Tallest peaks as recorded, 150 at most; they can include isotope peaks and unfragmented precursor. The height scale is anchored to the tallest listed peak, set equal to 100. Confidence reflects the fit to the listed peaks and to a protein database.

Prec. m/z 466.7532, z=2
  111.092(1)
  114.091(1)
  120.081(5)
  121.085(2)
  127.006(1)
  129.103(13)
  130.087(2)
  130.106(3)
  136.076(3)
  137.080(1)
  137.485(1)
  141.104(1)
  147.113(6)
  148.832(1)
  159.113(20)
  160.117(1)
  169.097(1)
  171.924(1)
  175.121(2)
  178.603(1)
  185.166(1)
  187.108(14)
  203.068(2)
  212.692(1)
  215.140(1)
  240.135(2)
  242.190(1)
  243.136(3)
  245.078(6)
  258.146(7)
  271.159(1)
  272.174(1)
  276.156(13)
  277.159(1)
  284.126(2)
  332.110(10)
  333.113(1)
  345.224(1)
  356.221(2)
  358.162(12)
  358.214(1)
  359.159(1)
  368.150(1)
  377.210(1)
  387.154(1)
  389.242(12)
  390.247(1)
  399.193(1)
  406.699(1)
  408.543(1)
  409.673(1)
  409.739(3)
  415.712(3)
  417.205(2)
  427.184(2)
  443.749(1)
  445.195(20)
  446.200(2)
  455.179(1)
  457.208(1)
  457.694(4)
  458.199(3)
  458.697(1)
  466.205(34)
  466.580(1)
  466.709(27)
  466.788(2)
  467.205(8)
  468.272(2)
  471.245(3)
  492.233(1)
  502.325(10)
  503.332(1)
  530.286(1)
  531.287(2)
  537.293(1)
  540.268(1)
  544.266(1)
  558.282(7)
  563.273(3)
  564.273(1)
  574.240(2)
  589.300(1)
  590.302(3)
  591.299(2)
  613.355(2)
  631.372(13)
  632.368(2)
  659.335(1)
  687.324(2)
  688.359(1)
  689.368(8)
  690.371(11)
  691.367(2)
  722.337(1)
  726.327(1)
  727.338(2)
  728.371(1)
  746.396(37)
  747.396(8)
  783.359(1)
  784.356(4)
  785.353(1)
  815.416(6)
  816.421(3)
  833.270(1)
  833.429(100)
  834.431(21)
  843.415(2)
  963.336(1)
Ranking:
1. VSDELIEK	0.99
Mods: none
Chemical formula: C40H69N9O16
Monoisotopic mass: 931.4862 Da
Error: +6.0 ppm
Bonds covered: 7 of 7
Protein: A-type ATP synthase subunit B (atpB, Q6LYE6)
Protein's organism: Methanococcus maripaludis
Stretches of unproven order: none
Marked peaks: 833.429 is y7, 746.396 is y6, 834.431 is y7 M+1, 445.195 is int(SDEL), 159.113 is a2, 187.108 is b2, 276.156 is y2, 129.103 is y1-H2O, 631.372 is y5, 389.242 is y3, 358.162 is int(DEL), 332.110 is int(SDE), 502.325 is y4, 747.396 is y6 M+1, 258.146 is y2-H2O, 815.416 is y7-H2O, 147.113 is y1, 245.078 is int(DE), 471.245 is int(DELI), 130.106 is y1-H2O M+1, 243.136 is int(EL), 816.421 is y7-H2O M+1, 203.068 is int(SD), 613.355 is y5-H2O, 284.126 is b3-H2O, 446.200 is int(SDEL) M+1, 356.221 is int(ELI), 130.087 is y1-NH3, 390.247 is y3 M+1, 503.332 is y4 M+1, 333.113 is int(SDE) M+1, 215.140 is int(EL-CO), 160.117 is a2 M+1, 544.266 is b5, 277.159 is y2 M+1, 169.097 is b2-H2O

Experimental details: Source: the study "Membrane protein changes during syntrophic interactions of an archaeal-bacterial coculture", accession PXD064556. The study covers Nitratidesulfovibrio vulgaris str. Hildenborough and Methanococcus maripaludis S2. The sample: material: whole cells; medium: CCMA medium, anaerobic, 37 °C; time: stationary phase. The digesting enzyme was trypsin. Instrument: Orbitrap Exploris 480; fragmentation: HCD.